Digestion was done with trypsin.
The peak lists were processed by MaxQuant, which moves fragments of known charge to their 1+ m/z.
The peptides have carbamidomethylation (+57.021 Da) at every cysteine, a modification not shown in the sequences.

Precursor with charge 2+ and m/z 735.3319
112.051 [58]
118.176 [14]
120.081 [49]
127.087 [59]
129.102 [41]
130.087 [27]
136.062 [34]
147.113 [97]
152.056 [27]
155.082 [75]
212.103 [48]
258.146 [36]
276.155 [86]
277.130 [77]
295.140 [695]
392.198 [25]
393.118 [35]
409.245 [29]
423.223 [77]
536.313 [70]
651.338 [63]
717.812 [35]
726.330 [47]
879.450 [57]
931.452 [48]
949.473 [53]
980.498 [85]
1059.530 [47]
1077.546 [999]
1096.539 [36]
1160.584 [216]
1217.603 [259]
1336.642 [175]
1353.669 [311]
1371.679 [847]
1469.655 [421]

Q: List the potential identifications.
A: {"GPGT[Phospho]PTLDDIFEK": "99%"}

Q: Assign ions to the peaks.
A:
F immonium: 120.081
a2+: 127.087
y1-H2O+: 129.102
y1-NH3+: 130.087
y1+: 147.113
b2+: 155.082
b3+: 212.103
y2-H2O+: 258.146
y2+: 276.155
b4-H3PO4+: 295.140
b5-H3PO4+: 392.198
b4+: 393.118
y3+: 423.223
y4+: 536.313
y5+: 651.338
precursor-H2O++: 726.330
y7+: 879.450
b10-H3PO4+: 949.473
y8+: 980.498
y9-H2O+: 1059.530
y9+: 1077.546
b11-H3PO4+: 1096.539
y10-H3PO4+: 1160.584
y11-H3PO4+: 1217.603
precursor+: 1469.655